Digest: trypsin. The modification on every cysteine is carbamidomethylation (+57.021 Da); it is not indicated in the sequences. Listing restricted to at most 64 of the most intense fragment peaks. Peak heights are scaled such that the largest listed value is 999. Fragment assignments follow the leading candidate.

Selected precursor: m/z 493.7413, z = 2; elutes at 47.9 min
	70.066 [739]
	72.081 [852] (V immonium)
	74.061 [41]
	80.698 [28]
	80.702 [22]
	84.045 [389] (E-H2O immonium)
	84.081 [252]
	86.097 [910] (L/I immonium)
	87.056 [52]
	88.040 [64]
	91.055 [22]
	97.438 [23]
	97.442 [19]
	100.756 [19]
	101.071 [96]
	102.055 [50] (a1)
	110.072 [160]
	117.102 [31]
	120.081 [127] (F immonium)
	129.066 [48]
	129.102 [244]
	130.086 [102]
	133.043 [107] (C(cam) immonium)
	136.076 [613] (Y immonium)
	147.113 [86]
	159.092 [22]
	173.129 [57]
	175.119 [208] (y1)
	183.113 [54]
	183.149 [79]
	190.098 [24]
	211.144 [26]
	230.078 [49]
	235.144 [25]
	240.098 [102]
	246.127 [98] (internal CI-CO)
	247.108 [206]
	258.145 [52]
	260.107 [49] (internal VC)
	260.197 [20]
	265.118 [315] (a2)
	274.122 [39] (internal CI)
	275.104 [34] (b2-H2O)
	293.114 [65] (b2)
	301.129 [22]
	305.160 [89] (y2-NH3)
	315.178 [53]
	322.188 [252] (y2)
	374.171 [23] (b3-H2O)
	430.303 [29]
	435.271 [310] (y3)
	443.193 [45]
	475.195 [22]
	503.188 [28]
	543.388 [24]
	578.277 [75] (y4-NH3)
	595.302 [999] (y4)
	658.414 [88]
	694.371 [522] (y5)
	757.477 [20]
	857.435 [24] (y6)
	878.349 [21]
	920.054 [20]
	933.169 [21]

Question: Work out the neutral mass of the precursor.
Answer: 985.468 Da, calculated as (m/z − 1.00728) × 2.

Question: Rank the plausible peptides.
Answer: EYVCIFR (almost certain)